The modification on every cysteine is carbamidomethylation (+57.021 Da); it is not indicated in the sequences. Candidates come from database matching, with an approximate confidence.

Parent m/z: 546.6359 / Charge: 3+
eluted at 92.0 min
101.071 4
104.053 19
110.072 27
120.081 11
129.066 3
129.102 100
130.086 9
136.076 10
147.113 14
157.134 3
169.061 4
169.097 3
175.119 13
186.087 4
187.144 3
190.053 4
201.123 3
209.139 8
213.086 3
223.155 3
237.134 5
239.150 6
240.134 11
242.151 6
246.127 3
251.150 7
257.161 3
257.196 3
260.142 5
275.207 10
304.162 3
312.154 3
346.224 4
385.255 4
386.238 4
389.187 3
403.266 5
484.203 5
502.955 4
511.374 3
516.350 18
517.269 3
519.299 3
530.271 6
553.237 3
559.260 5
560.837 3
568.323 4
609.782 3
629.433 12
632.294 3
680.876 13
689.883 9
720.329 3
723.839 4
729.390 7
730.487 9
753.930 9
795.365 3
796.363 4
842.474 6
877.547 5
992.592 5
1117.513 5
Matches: {"MKEEKDFTILQKK": "high"}
Mods: none
Formula: C73H124N18O22S
Calculated monoisotopic mass: 1636.8858 Da
Mass error: +0.0 ppm
Protein match: Outer dense fiber protein 2 (ODF2, Q5BJF6)
Position in protein: 186-198
Taxon: Homo sapiens
Order not fixed by the main ion series: K5-D6
Identified fragments:
  101.071 imm Q
  104.053 imm M
  120.081 imm F
  129.102 y1-H2O
  130.086 y1-NH3
  147.113 y1
  257.196 y2-H2O
  260.142 b2
  275.207 y2
  385.255 y3-H2O
  386.238 y3-NH3
  389.187 b3
  403.266 y3
  502.955 y12+++
  516.350 y4
  560.837 y9++
  629.433 y5
  680.876 y11-H2O++
  689.883 y11++
  730.487 y6
  753.930 y12++
  877.547 y7

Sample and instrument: The biological source of the sample is Homo sapiens. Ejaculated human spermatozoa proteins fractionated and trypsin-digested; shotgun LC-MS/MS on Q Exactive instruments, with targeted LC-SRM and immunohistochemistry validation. Sample conditions: material: ejaculated spermatozoa. The proteins were cleaved with trypsin. Dissociation method: HCD.